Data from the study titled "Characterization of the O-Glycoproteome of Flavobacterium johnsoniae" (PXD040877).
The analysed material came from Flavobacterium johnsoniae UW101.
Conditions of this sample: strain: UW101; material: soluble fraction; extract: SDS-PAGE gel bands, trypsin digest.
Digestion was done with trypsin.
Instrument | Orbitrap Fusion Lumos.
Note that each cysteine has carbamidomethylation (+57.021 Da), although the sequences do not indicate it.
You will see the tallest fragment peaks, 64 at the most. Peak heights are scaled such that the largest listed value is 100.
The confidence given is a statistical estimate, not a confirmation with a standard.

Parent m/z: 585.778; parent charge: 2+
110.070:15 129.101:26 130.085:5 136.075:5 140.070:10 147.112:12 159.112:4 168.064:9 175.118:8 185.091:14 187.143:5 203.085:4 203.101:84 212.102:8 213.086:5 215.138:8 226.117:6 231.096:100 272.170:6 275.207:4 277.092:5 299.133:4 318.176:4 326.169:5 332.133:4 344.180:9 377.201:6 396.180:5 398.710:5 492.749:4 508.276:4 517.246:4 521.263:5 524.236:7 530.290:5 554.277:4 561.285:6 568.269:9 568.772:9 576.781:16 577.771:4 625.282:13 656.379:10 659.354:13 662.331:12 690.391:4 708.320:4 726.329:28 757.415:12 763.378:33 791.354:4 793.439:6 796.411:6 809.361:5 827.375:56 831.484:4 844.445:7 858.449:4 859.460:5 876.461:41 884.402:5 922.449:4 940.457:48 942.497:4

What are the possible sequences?
TELTTTM[Oxidation]TEK
Estimated confidence: very strong, 99%
Next best: none in contention

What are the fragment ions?
m/z 129.101: y1-H2O
m/z 130.085: y1-NH3
m/z 147.112: y1
m/z 187.143: internal LT-CO
m/z 203.101: a2
m/z 213.086: b2-H2O
m/z 215.138: internal LT
m/z 231.096: b2
m/z 326.169: b3-H2O
m/z 344.180: b3
m/z 377.201: y3
m/z 524.236: y4
m/z 561.285: y5-CH4SO
m/z 625.282: y5
m/z 662.331: y6-CH4SO
m/z 708.320: y6-H2O
m/z 726.329: y6
m/z 763.378: y7-CH4SO
m/z 809.361: y7-H2O
m/z 827.375: y7
m/z 876.461: y8-CH4SO
m/z 922.449: y8-H2O
m/z 940.457: y8

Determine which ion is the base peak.
You are looking at b2 at m/z 231.096, which corresponds to the first 2 residues (TE), charge 1+.

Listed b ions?
b2 and b3.

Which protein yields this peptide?
Chromosome partitioning protein ParA (Fjoh_4571, A5FB50), residues 42 to 51.

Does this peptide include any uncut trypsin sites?
There are none.